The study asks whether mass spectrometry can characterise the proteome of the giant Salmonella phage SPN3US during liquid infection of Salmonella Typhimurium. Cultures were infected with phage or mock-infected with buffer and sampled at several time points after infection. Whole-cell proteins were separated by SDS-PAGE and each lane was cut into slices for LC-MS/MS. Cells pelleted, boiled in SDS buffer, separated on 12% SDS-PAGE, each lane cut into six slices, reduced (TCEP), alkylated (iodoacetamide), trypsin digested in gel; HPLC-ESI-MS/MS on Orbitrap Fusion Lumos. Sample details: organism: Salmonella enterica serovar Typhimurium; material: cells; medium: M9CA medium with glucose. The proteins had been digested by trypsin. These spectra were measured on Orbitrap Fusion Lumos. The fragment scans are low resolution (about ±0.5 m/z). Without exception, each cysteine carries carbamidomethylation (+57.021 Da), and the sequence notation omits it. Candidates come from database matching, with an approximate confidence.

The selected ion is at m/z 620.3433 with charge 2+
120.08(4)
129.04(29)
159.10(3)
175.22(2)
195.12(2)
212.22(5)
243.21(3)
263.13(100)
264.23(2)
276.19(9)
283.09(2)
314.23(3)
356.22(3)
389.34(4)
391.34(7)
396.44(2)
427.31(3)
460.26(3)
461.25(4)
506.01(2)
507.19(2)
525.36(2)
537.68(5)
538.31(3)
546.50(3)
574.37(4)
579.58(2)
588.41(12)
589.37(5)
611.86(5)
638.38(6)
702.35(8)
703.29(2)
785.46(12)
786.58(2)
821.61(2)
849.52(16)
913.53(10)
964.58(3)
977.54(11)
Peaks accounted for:
ion	m/z
F immonium	120.08
y2	263.13
b2	276.19
y3	391.34
b4	460.26
y4	538.31
b5	589.37
b6	702.35
b6 13C	703.29
b7	849.52
y8	964.58
b8	977.54
Sequence: KM(ox)ALELFKPF [99%]
Elemental formula: C60H94N12O14S | Share of listed intensity explained: 55% | Bonds covered: 6 of 9 | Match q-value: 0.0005 | Observed mass: 1238.672 Da | Specificity: one end was not made by the enzyme